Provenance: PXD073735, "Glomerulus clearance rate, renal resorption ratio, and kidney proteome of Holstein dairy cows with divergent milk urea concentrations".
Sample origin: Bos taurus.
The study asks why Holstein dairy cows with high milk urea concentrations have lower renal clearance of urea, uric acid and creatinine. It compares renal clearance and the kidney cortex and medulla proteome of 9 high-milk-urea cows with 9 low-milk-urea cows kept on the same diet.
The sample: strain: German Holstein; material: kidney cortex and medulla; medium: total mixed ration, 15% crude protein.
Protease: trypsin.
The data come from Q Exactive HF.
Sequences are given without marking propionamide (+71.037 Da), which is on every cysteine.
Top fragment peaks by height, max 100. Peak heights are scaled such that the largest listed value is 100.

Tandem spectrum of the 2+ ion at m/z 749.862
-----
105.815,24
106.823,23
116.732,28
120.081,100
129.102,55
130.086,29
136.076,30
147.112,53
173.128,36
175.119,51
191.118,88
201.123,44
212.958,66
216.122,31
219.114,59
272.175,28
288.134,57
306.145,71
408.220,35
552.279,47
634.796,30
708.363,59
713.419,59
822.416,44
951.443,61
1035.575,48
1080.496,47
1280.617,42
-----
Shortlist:
1) AFSLEENGVGSNFK (99%)
Formula: C66H99N17O23 | Calculated mass: 1497.7100 Da | Explained intensity: 69% | Bonds covered: 9 of 13 | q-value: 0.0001 | Organism: Bos taurus | Observed mass: 1497.709 Da | Residues whose order the peaks leave open: A1-F2, G8-V9, G10-S11, N12-F13
Peak assignments: 147.112 is y1 +K, 408.220 is y3 +NF, 552.279 is y5 +GS, 708.363 is y7 +GV, 822.416 is y8 +N, 951.443 is y9 +E, 1080.496 is y10 +E, 1280.617 is y12 +SL, 219.114 is b2 +AF, 306.145 is b3 +S, 129.102 is y1-H2O, 130.086 is y1-NH3, 288.134 is b3-H2O, 191.118 is a2, 173.128 is internal-SL-CO, 201.123 is internal-SL, 120.081 is immonium F